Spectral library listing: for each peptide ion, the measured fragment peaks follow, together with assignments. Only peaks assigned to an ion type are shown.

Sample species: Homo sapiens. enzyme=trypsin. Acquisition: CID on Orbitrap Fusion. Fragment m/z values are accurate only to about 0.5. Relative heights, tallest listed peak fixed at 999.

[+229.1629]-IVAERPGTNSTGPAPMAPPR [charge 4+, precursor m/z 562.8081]
"836.52","25" <y8+>;
"791.16","999" <b14++>;
"707.13","324" <b12++>;
"678.59","142" <b11++>;
"669.38","172" <y6+ 13C>;
"668.40","422" <y6+>;
"627.73","372" <b10++>;
"572.35","25" <y5+ 13C>;
"571.33","54" <y5+>;
"554.38","93" <y5-NH3+>;
"527.69","355" <b8++>;
"447.15","92" <y9++>;
"441.28","39" <y4+ 13C>;
"440.35","173" <y4+>;
"419.01","87" <y8++>;
"400.00","228" <b5++>;
"369.25","168" <y3+>;
"334.84","676" <y6++>
Probability correct: 0.99

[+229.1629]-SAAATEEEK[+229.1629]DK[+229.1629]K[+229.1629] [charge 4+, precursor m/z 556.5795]
"760.42","176" <b6+>;
"746.11","605" <b10++>;
"530.33","400" <b4+>;
"488.78","646" <y6+++>;
"376.28","139" <y1+>;
"367.38","999" <y2++>
Probability correct: 0.95